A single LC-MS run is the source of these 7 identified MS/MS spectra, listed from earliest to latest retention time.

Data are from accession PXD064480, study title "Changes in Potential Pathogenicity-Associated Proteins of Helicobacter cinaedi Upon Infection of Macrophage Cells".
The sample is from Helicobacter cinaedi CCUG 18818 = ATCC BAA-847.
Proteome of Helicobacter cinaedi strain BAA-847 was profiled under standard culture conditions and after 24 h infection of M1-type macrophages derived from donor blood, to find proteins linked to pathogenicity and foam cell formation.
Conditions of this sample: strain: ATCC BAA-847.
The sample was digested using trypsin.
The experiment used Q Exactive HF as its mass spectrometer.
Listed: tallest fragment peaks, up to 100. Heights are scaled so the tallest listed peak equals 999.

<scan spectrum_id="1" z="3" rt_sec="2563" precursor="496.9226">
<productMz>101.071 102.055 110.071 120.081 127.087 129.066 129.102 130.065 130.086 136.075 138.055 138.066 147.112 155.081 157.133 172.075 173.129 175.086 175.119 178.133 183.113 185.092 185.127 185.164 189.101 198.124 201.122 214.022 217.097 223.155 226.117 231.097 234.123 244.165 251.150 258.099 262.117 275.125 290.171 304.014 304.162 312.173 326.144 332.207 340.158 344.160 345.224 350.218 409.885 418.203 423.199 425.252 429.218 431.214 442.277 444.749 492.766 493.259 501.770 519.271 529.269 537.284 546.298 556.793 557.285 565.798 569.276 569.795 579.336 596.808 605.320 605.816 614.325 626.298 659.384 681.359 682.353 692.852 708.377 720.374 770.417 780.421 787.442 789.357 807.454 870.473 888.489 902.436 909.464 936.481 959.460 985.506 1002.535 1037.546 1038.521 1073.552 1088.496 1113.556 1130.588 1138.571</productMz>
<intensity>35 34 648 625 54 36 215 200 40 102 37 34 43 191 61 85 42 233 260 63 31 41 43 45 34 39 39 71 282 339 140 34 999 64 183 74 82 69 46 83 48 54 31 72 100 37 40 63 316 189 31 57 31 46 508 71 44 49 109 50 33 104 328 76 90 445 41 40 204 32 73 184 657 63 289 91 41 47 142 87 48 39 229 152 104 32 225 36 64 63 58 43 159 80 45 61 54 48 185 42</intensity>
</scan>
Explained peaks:
- imm Q, 101.071
- imm E, 102.055
- imm F, 120.081
- PG-CO internal, 127.087
- GA internal, 129.066
- PG internal, 155.081
- y1+, 175.119
- PGA internal, 226.117
- a2+, 234.123
- b2+, 262.117
- y2+, 304.162
- y11+++, 409.885
- y3+, 418.203
- y7++, 444.749
- y8-H2O++, 492.766
- y8-NH3++, 493.259
- y8++, 501.770
- y4-NH3+, 529.269
- y9++, 537.284
- y4+, 546.298
- y10-H2O++, 556.793
- y10-NH3++, 557.285
- y10++, 565.798
- y11-H2O++, 605.320
- y11-NH3++, 605.816
- y11++, 614.325
- y5+, 659.384
- y6-NH3+, 770.417
- y6+, 787.442
- y7-H2O+, 870.473
- y7+, 888.489
- y8-NH3+, 985.506
- y8+, 1002.535
- y10-NH3+, 1113.556
- y10+, 1130.588
Call: NFPGANTQLKNER
Certainty: 99%
Runners-up: nothing close
Apparently also in the isolation window: HIVTTEVEHPAVR, 3+, precursor 496.60. Ions: b2+ 251.150, y3+ 345.224, b3+ 350.218, y4+ 442.277, y5+ 579.336, b6+ 681.359, y6+ 708.377, b7+ 780.421, b8+ 909.464

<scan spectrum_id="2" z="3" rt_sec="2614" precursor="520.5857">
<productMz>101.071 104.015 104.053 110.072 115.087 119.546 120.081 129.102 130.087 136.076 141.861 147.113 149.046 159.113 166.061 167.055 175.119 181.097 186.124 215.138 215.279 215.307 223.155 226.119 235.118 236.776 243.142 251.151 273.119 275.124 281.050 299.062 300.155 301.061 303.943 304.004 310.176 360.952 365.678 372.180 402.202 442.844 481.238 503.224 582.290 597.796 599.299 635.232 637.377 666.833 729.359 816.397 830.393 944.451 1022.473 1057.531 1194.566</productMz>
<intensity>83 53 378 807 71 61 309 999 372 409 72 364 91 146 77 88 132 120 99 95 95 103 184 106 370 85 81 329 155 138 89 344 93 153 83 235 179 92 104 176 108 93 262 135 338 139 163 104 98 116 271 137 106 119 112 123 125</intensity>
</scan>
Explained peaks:
- imm M, 104.053
- imm H, 110.072
- imm F, 120.081
- y1-H2O+, 129.102
- y1-NH3+, 130.087
- imm Y, 136.076
- y1+, 147.113
- HI-CO internal, 223.155
- PH internal, 235.118
- HI internal, 251.151
- TGN internal, 273.119
- HH internal, 275.124
- y2+, 310.176
- b6++, 365.678
- PHH internal, 372.180
- y4+, 481.238
- b4+, 503.224
- y5+, 582.290
- y10++, 597.796
- y6+, 729.359
- y8+, 944.451
- y9+, 1057.531
Call: MPHHINTFTGNYK
Certainty: 99%
Runners-up: nothing close

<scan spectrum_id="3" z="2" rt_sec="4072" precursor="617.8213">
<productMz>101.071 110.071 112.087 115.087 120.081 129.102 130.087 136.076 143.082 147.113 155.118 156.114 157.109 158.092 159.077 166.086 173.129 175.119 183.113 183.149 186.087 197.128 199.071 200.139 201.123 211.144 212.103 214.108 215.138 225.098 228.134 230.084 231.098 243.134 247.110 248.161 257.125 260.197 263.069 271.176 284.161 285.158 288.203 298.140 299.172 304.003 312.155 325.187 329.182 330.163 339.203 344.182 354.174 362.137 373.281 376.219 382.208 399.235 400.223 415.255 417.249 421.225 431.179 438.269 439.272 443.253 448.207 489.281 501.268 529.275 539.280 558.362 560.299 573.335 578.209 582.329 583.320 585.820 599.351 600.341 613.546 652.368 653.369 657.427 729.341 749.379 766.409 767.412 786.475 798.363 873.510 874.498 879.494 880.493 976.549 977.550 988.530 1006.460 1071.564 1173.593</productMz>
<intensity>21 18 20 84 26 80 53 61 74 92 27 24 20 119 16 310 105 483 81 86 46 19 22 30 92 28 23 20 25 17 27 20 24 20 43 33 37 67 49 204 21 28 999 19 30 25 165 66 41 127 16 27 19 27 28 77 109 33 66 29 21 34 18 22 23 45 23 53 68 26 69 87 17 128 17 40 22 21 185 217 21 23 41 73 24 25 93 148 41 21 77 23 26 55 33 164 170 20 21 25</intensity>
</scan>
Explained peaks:
- imm Q, 101.071
- y1-H2O+, 129.102
- y1-NH3+, 130.087
- y1+, 147.113
- b2-CH4SO+, 183.113
- b2+, 247.110
- y2+, 260.197
- b3-CH4SO+, 298.140
- b3+, 362.137
- y3+, 373.281
- y5+, 558.362
- b5+, 578.209
- precursor-CH4SO++, 585.820
- y6+, 657.427
- y7+, 786.475
- b8-CH4SO+, 798.363
- y8+, 873.510
- y9+, 988.530
- y10-CH4SO+, 1071.564
Call: VM[Oxidation]DSEVGQILK
Certainty: 90%
Runners-up: nothing close
Apparently also in the isolation window: AANPINLYGATK, 2+, precursor 616.84. Ions: b2+ 143.082, y2+ 248.161, b3+ 257.125, b4+ 354.174, y4+ 376.219, y5+ 539.280, y6+ 652.368, y7+ 766.409, y8+ 879.494, y9+ 976.549

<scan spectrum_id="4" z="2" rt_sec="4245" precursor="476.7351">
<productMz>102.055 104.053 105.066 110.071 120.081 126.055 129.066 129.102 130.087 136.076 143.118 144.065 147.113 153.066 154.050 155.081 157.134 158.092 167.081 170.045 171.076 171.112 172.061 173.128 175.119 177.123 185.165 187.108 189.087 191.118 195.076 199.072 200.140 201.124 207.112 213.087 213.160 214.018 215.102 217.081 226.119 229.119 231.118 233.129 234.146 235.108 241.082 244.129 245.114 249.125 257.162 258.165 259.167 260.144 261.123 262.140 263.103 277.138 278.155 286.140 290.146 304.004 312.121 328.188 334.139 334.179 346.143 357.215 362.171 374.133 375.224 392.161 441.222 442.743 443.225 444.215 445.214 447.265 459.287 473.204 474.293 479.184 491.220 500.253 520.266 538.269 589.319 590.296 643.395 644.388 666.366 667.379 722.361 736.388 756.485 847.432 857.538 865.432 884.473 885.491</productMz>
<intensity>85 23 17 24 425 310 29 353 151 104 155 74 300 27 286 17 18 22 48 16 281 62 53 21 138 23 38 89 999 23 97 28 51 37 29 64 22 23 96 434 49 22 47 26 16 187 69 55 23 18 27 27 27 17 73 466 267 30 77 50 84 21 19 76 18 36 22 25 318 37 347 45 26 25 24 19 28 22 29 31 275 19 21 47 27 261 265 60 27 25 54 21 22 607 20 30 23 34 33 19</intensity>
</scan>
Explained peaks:
- imm E, 102.055
- imm F, 120.081
- y1-H2O+, 129.102
- y1-NH3+, 130.087
- y1+, 147.113
- VL-CO internal, 185.165
- DV-CO internal, 187.108
- a2+, 189.087
- b2-H2O+, 199.072
- LD-CO internal, 201.124
- VL internal, 213.160
- DV internal, 215.102
- b2+, 217.081
- LD internal, 229.119
- FD-CO internal, 235.108
- y2-H2O+, 244.129
- y2-NH3+, 245.114
- y2+, 262.140
- FD internal, 263.103
- DVL internal, 328.188
- b3-H2O+, 346.143
- y3-H2O+, 357.215
- FDV internal, 362.171
- y3+, 375.224
- y4+, 474.293
- y5+, 589.319
- y6+, 736.388
- y7+, 865.432
Call: SEFDVLDK
Certainty: 99%
Runners-up: nothing close

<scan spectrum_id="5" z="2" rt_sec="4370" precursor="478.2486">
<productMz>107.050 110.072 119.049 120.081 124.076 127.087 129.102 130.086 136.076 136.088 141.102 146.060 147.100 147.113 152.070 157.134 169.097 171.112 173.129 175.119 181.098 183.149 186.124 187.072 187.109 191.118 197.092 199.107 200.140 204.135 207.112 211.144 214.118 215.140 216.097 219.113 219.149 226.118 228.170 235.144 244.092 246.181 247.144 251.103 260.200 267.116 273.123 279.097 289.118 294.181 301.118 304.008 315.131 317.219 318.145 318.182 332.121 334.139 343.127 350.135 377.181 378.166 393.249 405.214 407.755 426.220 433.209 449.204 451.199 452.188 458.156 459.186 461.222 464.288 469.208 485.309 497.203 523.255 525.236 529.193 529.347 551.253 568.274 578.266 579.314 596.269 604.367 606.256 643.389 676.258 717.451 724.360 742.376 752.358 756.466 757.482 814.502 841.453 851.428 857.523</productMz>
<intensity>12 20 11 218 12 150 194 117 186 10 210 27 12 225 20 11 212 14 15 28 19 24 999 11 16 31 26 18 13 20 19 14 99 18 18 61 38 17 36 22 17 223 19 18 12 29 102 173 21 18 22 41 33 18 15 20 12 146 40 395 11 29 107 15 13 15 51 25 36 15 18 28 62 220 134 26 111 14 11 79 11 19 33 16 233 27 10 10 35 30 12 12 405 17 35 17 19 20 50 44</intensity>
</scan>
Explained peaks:
- imm F, 120.081
- y1-H2O+, 129.102
- y1-NH3+, 130.086
- imm Y, 136.076
- y1+, 147.113
- a2+, 186.124
- DA internal, 187.072
- AF-CO internal, 191.118
- b2-NH3+, 197.092
- b2+, 214.118
- AF internal, 219.113
- FV-CO internal, 219.149
- y2-H2O+, 228.170
- y2+, 246.181
- FV internal, 247.144
- YD-CO internal, 251.103
- YD internal, 279.097
- AFV internal, 318.182
- DAF internal, 334.139
- YDA internal, 350.135
- b3+, 377.181
- VYD internal, 378.166
- y3+, 393.249
- DAFV internal, 433.209
- VYDA internal, 449.204
- y4+, 464.288
- YDAF internal, 497.203
- y5+, 579.314
- y6-H2O+, 724.360
- y6+, 742.376
- y7+, 841.453
Call: NVYDAFVK
Certainty: 99%
Runners-up: nothing close

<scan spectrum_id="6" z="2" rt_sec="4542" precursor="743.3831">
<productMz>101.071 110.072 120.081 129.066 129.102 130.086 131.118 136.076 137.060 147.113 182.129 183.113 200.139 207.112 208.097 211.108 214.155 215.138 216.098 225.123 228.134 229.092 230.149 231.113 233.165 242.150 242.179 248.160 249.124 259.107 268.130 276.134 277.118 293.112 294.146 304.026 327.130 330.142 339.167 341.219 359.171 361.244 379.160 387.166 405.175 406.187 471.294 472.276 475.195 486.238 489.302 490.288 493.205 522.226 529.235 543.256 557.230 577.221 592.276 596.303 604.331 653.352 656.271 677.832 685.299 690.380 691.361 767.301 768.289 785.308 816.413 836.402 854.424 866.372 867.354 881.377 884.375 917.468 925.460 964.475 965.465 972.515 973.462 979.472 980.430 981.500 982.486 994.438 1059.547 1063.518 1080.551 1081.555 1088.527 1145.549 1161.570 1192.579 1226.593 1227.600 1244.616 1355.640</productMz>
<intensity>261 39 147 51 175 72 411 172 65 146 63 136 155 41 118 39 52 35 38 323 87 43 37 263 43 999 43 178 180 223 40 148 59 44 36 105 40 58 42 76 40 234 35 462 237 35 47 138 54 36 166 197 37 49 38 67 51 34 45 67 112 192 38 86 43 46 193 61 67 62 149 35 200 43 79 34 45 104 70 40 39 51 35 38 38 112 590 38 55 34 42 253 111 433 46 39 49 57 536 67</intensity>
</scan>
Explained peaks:
- imm Q, 101.071
- y1-H2O+, 129.102
- y1-NH3+, 130.086
- imm Y, 136.076
- y1+, 147.113
- a2+, 214.155
- b2-NH3+, 225.123
- GGN internal, 229.092
- y2-H2O+, 230.149
- b2+, 242.150
- y2+, 248.160
- GGNT internal, 330.142
- b3+, 341.219
- y3+, 361.244
- NTY internal, 379.160
- y4-H2O+, 472.276
- y4+, 490.288
- y5+, 653.352
- y12-H2O++, 677.832
- y6+, 816.413
- y7+, 917.468
- y9+, 1088.527
- y10+, 1145.549
- y11-H2O+, 1226.593
- y11-NH3+, 1227.600
- y11+, 1244.616
- y12-NH3+, 1355.640
Call: IQVGGNTYYEITK
Certainty: 99%
Runners-up: nothing close

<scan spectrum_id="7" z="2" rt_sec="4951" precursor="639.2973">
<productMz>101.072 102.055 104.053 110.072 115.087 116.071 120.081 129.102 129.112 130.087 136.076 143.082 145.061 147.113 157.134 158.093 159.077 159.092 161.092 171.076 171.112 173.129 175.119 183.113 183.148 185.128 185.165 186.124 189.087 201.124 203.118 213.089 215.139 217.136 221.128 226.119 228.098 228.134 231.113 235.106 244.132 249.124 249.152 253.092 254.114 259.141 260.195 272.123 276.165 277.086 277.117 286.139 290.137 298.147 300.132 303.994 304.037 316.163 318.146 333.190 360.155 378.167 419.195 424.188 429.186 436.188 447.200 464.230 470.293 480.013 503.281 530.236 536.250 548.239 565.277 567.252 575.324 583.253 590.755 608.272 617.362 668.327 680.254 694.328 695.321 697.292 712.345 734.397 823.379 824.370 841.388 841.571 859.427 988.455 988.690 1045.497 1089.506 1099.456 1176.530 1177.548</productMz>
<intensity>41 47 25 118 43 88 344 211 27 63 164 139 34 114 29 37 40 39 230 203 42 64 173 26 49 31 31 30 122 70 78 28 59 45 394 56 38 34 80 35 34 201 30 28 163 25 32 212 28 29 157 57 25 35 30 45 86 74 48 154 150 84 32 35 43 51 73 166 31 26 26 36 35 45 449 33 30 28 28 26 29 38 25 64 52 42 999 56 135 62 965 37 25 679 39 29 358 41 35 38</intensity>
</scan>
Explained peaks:
- imm E, 102.055
- imm M, 104.053
- imm F, 120.081
- y1-NH3+, 158.093
- GT internal, 159.077
- a2+, 161.092
- b2-H2O+, 171.076
- y1+, 175.119
- b2+, 189.087
- TF-CO internal, 221.128
- TF-H2O internal, 231.113
- TF internal, 249.124
- y2-NH3+, 259.141
- b3-H2O+, 272.123
- y2+, 276.165
- FE internal, 277.117
- b3+, 290.137
- y3-NH3+, 316.163
- y3+, 333.190
- TFE-H2O internal, 360.155
- TFE internal, 378.167
- b4-H2O+, 419.195
- FEF internal, 424.188
- y4-NH3+, 447.200
- y4+, 464.230
- y9-H2O++, 536.250
- b5-H2O+, 548.239
- y5+, 565.277
- y6-H2O+, 694.328
- y6-NH3+, 695.321
- y6+, 712.345
- y7-H2O+, 823.379
- y7-NH3+, 824.370
- y7+, 841.388
- y8+, 988.455
- y9+, 1089.506
- y10+, 1176.530
Call: TSTFEFTMGTR
Certainty: 99%
Runners-up: nothing close